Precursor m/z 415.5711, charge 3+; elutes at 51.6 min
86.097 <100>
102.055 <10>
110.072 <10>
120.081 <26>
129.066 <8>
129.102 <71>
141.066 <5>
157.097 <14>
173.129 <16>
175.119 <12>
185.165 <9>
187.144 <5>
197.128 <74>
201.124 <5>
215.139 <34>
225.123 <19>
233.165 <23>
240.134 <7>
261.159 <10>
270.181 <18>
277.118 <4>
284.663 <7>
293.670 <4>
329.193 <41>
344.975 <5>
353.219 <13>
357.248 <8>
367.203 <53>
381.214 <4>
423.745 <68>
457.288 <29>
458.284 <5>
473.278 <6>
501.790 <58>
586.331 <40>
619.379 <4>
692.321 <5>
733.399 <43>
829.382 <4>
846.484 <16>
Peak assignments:
- 175.119: y1+
- 329.193: y3+
- 457.288: y4+
- 586.331: y5+
- 293.670: y5++
- 733.399: y6+
- 367.203: y6++
- 846.484: y7+
- 423.745: y7++
- 473.278: y8++
- 501.790: y9++
- 284.663: y5-H2O++
- 225.123: b2-H2O+
- 381.214: b4-H2O+
- 102.055: a1+
- 215.139: a2+
- 129.102: int. GV-CO
- 157.097: int. GV
- 233.165: int. LF-CO
- 261.159: int. LF
- 270.181: int. LGV
- 277.118: int. FE
- 86.097: immonium L/I
- 120.081: immonium F
Suggested sequence: ELGVLFEKPGR 0.99
PTMs: none | Error: -0.8 ppm | Explained intensity: 80% | Bond coverage: 8 of 10 | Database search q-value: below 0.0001 | Observed mass: 1243.691 Da | Order taken from the database: E1-L2, P9-G10

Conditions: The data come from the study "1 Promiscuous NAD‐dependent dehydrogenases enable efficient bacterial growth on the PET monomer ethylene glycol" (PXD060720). The sample analysed here came from Paracoccus denitrificans SD1. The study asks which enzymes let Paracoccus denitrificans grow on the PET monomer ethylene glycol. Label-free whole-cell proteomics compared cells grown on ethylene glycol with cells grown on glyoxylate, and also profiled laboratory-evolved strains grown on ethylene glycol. Experimental condition: material: cells. Cleavage enzyme: trypsin. Note that the data were acquired on Orbitrap Exploris 480 with HCD fragmentation.